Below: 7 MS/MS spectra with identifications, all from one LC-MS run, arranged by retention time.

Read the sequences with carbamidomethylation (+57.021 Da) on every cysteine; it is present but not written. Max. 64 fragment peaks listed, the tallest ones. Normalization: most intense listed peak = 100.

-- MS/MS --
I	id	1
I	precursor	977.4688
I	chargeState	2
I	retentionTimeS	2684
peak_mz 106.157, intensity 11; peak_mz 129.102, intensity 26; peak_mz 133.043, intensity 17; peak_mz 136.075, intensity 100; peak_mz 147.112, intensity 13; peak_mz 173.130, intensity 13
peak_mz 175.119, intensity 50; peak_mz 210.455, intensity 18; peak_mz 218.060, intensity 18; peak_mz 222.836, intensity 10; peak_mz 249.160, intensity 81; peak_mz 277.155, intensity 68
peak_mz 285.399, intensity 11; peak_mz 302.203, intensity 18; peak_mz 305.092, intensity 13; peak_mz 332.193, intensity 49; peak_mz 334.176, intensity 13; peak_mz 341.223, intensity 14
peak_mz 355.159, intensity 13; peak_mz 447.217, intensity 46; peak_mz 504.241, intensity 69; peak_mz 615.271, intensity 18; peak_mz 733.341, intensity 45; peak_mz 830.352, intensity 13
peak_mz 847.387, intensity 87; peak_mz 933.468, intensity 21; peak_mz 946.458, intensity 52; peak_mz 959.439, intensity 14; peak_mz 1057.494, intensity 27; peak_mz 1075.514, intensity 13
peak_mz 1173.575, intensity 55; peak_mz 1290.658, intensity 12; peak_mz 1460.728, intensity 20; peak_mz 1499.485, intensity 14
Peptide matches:
1) YLGCSSLVQVNTQGN(deam)GQK (98%)
Monoisotopic mass: 1952.9262 Da
Explained intensity: 78%
Residues whose order the peaks leave open: Y1-L2, S5-L7, V8-Q9, T12-Q13, G16-Q17
Interpreted peaks: y1 at 147.112, y3 at 332.193, y4 at 447.217, y5 at 504.241, y7 at 733.341, y8 at 847.387, y9 at 946.458, y11 at 1173.575, y14 at 1460.728, b2 at 277.155, b3 at 334.176, y1-H2O at 129.102, y6-NH3 at 615.271, y8-NH3 at 830.352, y10-NH3 at 1057.494, a2 at 249.160, int GC at 218.060, int GCS at 305.092, imm C(cam) at 133.043, imm Y at 136.075

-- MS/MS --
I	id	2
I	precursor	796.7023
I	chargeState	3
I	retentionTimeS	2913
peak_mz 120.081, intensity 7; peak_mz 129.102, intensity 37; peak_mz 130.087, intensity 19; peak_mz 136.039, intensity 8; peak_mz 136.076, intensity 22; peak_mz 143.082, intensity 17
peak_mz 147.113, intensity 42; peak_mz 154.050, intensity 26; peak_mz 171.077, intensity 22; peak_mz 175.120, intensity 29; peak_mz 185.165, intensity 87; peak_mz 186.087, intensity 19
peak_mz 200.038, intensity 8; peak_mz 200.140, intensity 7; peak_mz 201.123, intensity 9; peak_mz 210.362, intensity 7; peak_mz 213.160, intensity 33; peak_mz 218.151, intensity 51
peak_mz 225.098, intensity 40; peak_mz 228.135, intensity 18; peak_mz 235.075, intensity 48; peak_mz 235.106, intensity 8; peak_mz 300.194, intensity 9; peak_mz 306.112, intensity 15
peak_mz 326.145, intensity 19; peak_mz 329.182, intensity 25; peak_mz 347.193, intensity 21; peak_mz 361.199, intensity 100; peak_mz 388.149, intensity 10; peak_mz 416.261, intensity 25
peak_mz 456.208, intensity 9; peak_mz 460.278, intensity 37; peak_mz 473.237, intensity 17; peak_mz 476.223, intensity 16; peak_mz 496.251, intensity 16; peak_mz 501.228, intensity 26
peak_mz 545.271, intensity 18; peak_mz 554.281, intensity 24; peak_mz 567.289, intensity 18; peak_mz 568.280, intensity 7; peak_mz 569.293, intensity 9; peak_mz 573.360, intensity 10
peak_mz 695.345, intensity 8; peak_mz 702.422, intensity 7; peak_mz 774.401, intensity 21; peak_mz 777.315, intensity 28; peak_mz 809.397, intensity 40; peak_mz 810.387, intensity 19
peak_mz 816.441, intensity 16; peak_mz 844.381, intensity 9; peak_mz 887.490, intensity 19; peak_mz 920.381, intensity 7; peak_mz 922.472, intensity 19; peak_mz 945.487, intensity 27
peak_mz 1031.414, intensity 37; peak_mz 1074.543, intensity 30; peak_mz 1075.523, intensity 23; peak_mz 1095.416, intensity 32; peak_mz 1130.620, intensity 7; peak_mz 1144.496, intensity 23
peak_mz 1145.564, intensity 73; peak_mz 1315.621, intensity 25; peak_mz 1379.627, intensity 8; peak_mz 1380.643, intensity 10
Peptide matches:
1) SHTVAAQGGINAALGNM(ox)GEDDWR with an M+2 precursor (99%)
Monoisotopic mass: 2385.0768 Da
Explained intensity: 33%
Residues whose order the peaks leave open: S1-H2, V4-A5, N11-A12, A13-L14, G15-M17, G18-D20
Interpreted peaks: y1 at 175.120, y2 at 361.199, y3 at 476.223, y6 at 777.315, y9 at 1095.416, b2 at 225.098, b3 at 326.145, b5 at 496.251, b6 at 567.289, b7 at 695.345, b9 at 809.397, b10 at 922.472, b12++ at 554.281, y9-CH4SO at 1031.414, y10-CH4SO at 1144.496, b12-H2O++ at 545.271, int GGI at 228.135

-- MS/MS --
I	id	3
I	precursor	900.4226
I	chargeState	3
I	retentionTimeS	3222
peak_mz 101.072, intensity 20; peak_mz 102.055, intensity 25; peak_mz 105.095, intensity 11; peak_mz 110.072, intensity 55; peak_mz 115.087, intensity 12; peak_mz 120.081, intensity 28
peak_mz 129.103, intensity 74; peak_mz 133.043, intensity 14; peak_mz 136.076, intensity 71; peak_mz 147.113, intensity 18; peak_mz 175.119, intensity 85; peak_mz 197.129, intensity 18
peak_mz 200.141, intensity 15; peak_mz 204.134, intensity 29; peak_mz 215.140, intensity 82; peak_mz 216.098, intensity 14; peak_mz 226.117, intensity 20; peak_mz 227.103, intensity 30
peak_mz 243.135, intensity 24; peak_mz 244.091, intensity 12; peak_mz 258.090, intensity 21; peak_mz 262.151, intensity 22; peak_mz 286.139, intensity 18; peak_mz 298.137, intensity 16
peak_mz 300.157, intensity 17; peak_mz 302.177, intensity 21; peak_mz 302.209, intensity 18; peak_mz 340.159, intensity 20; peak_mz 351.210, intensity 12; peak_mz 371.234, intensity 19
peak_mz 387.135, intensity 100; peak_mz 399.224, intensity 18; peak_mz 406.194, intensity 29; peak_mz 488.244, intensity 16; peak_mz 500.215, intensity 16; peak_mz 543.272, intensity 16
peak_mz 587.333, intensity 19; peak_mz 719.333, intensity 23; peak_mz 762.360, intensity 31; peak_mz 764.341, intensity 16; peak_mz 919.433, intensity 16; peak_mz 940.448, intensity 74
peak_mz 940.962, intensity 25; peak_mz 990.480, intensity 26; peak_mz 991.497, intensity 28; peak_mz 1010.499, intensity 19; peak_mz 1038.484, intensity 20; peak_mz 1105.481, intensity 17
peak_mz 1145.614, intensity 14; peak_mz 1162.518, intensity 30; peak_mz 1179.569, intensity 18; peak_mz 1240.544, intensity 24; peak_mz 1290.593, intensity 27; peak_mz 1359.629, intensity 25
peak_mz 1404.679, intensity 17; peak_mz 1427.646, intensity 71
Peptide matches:
1) CPELATFPQNIHQGDASISGSPESR with an M+1 precursor (99%)
Monoisotopic mass: 2697.2453 Da
Explained intensity: 56%
Residues whose order the peaks leave open: C1-P2, A5-F7, P8-I11, G14-D15, S17-I18, S19-S21, P22-E23
Interpreted peaks: y1 at 175.119, y2 at 262.151, y4 at 488.244, y7 at 719.333, y9 at 919.433, y10 at 990.480, y12 at 1162.518, y13 at 1290.593, y14 at 1427.646, y18++ at 940.448, b2 at 258.090, b3 at 387.135, b4 at 500.215, y15-NH3++ at 762.360, a1 at 133.043, int EL-CO at 215.140, int PQ at 226.117, int PE at 227.103, int EL at 243.135, int GDA at 244.091, int PQN at 340.159, imm Q at 101.072, imm E at 102.055, imm H at 110.072, imm F at 120.081

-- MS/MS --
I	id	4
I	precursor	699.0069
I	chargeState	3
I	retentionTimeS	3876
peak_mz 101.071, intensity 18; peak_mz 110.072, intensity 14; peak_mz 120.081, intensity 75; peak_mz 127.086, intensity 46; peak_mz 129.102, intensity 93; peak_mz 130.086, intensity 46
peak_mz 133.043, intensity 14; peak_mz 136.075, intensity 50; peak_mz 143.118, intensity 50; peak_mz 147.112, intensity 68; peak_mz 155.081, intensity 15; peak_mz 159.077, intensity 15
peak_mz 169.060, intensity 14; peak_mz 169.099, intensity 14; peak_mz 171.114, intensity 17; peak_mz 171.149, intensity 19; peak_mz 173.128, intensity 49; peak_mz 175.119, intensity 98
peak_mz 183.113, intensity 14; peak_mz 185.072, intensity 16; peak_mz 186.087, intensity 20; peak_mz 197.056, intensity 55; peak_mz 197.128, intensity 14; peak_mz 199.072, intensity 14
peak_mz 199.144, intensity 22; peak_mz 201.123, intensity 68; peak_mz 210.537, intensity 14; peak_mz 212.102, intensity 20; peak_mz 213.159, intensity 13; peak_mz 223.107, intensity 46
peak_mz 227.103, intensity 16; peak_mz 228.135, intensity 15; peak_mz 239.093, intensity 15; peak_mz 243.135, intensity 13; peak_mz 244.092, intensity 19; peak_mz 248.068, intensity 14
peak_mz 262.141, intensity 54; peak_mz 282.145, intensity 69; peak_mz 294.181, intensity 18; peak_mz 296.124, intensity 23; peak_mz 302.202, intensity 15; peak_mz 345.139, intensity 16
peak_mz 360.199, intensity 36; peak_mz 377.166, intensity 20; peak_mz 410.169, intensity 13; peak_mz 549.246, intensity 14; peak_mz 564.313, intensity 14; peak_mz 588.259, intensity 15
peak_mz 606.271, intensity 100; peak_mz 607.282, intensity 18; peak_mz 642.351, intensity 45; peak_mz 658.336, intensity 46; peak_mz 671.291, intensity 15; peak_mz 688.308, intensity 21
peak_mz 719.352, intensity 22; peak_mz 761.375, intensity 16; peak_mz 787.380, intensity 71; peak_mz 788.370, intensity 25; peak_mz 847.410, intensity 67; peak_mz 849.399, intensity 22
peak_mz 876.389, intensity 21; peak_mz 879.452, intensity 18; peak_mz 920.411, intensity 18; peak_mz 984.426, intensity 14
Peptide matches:
1) LSQGCAAVISCVGAIGTADDK with an M+2 precursor (99%)
Monoisotopic mass: 2091.9929 Da
Explained intensity: 41%
Residues whose order the peaks leave open: L1-S2, Q3-A7, I9-V12, G13-A14, T17-A18
Interpreted peaks: y1 at 147.112, y2 at 262.141, y3 at 377.166, y5 at 549.246, y6 at 606.271, y7 at 719.352, y9 at 847.410, b2 at 201.123, b7 at 688.308, b8 at 787.380, y1-H2O at 129.102, y1-NH3 at 130.086, y6-H2O at 588.259, b2-H2O at 183.113, b7-NH3 at 671.291, a2 at 173.128, int VGA at 228.135, int GTAD at 345.139, imm Q at 101.071, imm C(cam) at 133.043

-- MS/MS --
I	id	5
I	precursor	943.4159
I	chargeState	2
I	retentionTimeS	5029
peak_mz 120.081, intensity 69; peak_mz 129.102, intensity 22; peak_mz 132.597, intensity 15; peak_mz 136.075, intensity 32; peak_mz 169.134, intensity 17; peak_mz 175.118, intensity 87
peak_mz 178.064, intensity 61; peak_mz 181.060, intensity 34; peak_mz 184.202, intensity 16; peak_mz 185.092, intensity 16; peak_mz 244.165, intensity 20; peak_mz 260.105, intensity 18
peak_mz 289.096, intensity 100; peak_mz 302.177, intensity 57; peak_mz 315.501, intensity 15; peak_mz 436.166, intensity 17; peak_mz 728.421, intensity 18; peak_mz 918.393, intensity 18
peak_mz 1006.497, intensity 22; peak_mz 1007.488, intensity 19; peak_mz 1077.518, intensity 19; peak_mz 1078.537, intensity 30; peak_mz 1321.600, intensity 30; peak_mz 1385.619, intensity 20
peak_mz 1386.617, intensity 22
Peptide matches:
1) CQFGADEAAEAFLNADR with an M+1 precursor (90%)
Monoisotopic mass: 1883.8108 Da
Explained intensity: 43%
Residues whose order the peaks leave open: C1-Q2, G4-A5, D6-E7, A9-D16
Interpreted peaks: y1 at 175.118, y9 at 1006.497, y10 at 1077.518, y12 at 1321.600, b2 at 289.096, b3 at 436.166, imm F at 120.081

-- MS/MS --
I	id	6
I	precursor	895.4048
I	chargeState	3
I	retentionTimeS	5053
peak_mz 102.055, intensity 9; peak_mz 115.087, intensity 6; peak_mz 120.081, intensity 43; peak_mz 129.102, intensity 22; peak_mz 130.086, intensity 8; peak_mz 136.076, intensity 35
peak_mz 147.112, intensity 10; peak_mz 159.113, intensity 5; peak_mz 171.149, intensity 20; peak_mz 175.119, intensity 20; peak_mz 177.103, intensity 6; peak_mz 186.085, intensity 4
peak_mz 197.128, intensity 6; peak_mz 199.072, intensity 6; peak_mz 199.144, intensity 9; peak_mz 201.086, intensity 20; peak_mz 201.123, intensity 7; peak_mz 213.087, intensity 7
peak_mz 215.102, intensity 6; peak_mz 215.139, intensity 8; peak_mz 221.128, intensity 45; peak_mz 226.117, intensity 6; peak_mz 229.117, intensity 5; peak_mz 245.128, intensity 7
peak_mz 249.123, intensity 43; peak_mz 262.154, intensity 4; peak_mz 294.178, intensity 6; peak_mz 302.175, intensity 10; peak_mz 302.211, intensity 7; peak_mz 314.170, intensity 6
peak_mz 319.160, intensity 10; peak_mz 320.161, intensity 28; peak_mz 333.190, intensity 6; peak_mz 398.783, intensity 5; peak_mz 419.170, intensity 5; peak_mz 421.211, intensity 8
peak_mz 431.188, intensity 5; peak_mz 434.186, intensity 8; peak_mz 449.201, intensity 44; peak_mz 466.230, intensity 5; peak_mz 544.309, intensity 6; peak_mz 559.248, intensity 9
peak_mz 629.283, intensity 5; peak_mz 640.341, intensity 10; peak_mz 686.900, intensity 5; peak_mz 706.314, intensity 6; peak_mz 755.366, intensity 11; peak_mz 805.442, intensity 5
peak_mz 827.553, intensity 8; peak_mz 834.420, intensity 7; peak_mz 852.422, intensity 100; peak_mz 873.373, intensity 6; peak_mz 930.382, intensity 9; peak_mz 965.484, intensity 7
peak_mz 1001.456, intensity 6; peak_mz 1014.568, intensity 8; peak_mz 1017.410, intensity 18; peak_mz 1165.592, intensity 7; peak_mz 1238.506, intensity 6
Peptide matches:
1) VVTPFVTM(ox)SETEESLSGYEFDGDK with an M+1 precursor (90%)
Monoisotopic mass: 2682.1895 Da
Explained intensity: 27%
Residues whose order the peaks leave open: T3-F5, V6-L15, G17-F20, G22-D23
Interpreted peaks: y1 at 147.112, y3 at 319.160, y4 at 434.186, y8 at 930.382, y9 at 1017.410, b2 at 199.144, b5 at 544.309, y1-H2O at 129.102, y1-NH3 at 130.086, a2 at 171.149, imm E at 102.055, imm F at 120.081, imm Y at 136.076

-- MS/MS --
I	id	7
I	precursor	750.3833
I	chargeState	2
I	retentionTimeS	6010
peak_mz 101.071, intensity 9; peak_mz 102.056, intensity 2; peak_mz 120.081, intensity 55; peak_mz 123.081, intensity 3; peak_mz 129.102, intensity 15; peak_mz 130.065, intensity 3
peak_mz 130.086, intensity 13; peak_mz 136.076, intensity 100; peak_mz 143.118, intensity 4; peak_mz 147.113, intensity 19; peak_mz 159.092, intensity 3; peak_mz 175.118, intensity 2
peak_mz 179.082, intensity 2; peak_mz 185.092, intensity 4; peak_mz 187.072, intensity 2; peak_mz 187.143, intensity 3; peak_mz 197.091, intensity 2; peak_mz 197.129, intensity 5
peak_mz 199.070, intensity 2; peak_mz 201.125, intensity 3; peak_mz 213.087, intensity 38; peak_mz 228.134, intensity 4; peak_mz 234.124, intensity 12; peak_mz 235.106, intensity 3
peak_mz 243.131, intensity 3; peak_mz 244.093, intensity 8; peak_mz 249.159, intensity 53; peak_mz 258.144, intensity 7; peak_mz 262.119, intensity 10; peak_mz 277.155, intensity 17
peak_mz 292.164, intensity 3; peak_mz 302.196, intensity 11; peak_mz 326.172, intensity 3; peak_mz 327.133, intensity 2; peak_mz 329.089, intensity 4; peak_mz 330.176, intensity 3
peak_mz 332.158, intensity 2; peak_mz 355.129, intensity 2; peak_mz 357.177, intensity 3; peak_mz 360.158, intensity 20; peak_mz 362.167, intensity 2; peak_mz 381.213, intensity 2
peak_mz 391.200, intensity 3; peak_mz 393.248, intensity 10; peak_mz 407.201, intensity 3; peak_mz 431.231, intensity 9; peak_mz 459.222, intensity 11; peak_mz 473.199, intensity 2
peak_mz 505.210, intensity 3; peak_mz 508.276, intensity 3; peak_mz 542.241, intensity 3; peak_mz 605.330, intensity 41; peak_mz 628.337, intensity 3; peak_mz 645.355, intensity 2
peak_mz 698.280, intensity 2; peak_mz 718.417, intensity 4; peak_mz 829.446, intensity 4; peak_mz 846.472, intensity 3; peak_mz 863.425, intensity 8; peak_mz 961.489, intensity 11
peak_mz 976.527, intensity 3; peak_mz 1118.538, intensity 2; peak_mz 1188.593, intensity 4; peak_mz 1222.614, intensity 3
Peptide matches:
1) YLNFDQLPDFVK with an M+1 precursor (99%)
Monoisotopic mass: 1497.7504 Da
Explained intensity: 79%
Residues whose order the peaks leave open: Y1-L2, F10-V11
Interpreted peaks: y1 at 147.113, y3 at 393.248, y4 at 508.276, y5 at 605.330, y6 at 718.417, y7 at 846.472, y8 at 961.489, y10 at 1222.614, b2 at 277.155, b3 at 391.200, y1-H2O at 129.102, y1-NH3 at 130.086, y7-NH3 at 829.446, a2 at 249.159, int PD-CO at 185.092, int PD at 213.087, int LN at 228.134, int NF-CO at 234.124, int DQ at 244.093, int NF at 262.119, int LPD at 326.172, int DQL at 357.177, int PDF at 360.158, int PDFV at 459.222, imm Q at 101.071, imm F at 120.081, imm Y at 136.076

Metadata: The biological source of the sample is Phaeodactylum tricornutum. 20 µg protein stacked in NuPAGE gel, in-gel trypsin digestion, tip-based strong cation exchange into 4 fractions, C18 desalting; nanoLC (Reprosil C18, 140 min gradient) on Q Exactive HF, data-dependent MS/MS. Conditions of this sample: strain: Pt1 CCMP2561; material: cells; time: 7 days. The sample was digested using trypsin. The instrument was Q Exactive HF, and the fragmentation method was HCD.